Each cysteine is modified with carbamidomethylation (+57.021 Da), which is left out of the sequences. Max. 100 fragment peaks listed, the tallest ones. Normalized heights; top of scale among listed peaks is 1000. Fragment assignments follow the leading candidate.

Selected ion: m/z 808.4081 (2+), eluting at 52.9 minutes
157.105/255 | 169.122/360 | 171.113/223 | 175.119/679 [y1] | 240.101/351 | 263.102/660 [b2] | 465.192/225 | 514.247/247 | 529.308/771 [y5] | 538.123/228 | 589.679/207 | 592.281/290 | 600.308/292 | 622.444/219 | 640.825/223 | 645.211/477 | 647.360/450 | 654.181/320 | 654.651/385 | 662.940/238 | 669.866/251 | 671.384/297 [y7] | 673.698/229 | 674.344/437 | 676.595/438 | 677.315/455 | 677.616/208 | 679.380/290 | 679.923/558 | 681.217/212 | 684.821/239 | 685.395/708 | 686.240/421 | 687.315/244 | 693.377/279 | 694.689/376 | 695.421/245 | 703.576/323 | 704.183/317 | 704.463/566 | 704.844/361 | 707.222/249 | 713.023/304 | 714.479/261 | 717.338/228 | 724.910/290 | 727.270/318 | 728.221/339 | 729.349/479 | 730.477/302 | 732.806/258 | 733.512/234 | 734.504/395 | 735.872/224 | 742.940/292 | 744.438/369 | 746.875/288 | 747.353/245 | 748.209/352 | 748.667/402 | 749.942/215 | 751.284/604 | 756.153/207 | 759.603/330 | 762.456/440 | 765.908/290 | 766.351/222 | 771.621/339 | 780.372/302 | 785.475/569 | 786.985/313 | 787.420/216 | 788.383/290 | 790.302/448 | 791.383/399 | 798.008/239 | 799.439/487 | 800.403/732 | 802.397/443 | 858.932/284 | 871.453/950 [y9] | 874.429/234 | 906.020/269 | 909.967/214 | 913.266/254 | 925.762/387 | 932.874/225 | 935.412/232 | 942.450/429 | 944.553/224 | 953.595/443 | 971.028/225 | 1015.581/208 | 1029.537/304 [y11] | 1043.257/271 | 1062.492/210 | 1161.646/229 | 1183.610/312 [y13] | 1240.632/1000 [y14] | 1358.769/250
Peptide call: DFLGGPSAAEAAPSGLR (high)
PTMs: none | Chemical formula: C70H110N20O24 | Share of listed intensity explained: 14% | Protein match: Uncharacterized protein (TGME49_208400, S8GUV7) | Neutral mass: 1614.802 Da | Order not fixed by the main ion series: D1-F2, G5-P6, S7-A8, A9-E10, P13-L16

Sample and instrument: The specimen is from Toxoplasma gondii ME49. Sample details: extract: streptavidin enrichment of biotinylated proteins, in-gel tryptic digest. Proteolysis: trypsin.